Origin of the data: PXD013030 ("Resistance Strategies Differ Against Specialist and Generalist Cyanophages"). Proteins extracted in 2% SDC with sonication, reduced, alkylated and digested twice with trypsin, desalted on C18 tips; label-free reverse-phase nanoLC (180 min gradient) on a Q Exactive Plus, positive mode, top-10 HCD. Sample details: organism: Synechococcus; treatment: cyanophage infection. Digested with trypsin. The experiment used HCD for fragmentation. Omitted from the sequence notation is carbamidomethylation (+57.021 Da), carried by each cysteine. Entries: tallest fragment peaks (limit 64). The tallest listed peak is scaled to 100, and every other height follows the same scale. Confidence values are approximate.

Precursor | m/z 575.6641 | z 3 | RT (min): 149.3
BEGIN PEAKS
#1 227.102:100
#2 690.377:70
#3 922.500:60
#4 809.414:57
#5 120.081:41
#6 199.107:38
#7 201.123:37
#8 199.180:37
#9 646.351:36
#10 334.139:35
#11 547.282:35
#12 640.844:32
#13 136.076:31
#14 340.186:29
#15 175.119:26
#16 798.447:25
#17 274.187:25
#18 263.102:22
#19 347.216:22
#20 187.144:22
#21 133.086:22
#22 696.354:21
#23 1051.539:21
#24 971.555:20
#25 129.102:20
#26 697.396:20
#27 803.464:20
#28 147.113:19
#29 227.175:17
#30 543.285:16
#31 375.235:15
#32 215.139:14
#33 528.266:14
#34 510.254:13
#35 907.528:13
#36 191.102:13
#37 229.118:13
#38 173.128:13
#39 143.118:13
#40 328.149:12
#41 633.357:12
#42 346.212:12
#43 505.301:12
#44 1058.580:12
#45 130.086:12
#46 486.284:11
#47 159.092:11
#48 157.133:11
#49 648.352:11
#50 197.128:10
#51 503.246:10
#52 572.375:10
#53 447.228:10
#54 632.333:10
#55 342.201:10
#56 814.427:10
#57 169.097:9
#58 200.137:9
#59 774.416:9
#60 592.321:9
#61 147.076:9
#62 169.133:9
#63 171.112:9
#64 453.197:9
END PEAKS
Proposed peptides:
#1 LLPETISPAIGQSASIK (almost certain, 99%)
Modifications: none
Elemental formula: C77H133N19O25
Bonds covered: 8 of 16
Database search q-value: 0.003
Observed mass: 1723.970 Da
Order not fixed by the main ion series: P3-I6, P8-A9, S13-I16
Fragment ions: 129.102 = y1-H2O | 130.086 = y1-NH3 | 147.113 = y1 | 199.180 = a2 | 201.123 = y4-NH3 2+ | 227.175 = b2 | 328.149 = internal PET | 340.186 = internal LPE | 486.284 = y10 2+ | 505.301 = y5 | 528.266 = internal PETIS | 633.357 = y6 | 690.377 = y7 | 803.464 = y8 | 971.555 = y10 | 1058.580 = y11